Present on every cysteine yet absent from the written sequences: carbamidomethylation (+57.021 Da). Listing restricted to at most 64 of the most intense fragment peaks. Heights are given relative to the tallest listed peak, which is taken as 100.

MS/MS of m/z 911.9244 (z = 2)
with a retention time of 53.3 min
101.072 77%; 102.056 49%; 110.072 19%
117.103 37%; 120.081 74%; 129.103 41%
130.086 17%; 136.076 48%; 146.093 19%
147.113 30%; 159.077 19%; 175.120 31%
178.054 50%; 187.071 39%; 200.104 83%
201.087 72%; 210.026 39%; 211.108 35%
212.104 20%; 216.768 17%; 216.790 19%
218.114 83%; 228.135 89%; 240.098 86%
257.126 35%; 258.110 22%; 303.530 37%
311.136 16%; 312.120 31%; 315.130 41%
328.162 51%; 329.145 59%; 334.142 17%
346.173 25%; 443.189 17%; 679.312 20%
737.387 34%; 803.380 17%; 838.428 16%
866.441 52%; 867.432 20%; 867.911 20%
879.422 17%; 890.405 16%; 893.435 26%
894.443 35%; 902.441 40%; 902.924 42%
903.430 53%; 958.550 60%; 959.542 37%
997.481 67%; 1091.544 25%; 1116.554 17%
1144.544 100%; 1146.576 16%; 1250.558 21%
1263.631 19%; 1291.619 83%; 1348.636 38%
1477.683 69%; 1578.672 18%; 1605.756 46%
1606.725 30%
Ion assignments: 1144.544 = b10 | 228.135 = b2 | 1291.619 = b11 | 218.114 = y2 | 200.104 = y2-H2O | 101.072 = Q immonium | 120.081 = F immonium | 201.087 = y2-NH3 | 1477.683 = b13 | 997.481 = b9 | 329.145 = y3-NH3 | 903.430 = precursor-H2O^2 isotope | 328.162 = y3-H2O | 102.056 = E immonium | 1605.756 = b14 | 902.924 = precursor-H2O^2 | 315.130 = int(GEQ) | 1348.636 = b12 | 211.108 = b2-NH3 | 346.173 = y3 | 679.312 = y6 | 1263.631 = a11 | 110.072 = H immonium | 1116.554 = a10 | 334.142 = int(FGE) | 443.189 = int(GEQQ) | 803.380 = b14^2
Match: VQTALAHEM(+15.99)FFGEQQA
Assignment confidence: 55%
Close rivals: VQTALAH(+15.99)EMFFGEQQA [35%]
Source protein: ASCH domain-containing protein (KB449_25210, A0ABT6TNE9)
Neutral mass: 1821.834 Da

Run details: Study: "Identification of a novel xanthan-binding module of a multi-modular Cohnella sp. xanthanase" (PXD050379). Sample origin: Cohnella sp. A xanthan-degrading Cohnella sp. isolate from spoiled food thickener was grown on LB, glucose mineral medium or xanthan mineral medium. Culture supernatant secretomes (three biological replicates per medium) were compared by label-free proteomics to find xanthan-induced enzymes, leading to the xanthanase CspXan9 and its novel CBM66 xanthan-binding module. Sample conditions: strain: 56 VKM B-36720; genome: JAZDQE000000000; material: culture supernatant (secretome); extract: in-gel tryptic digest. The proteins had been digested by trypsin. The spectra come from Q Exactive HF, and fragmentation was by HCD.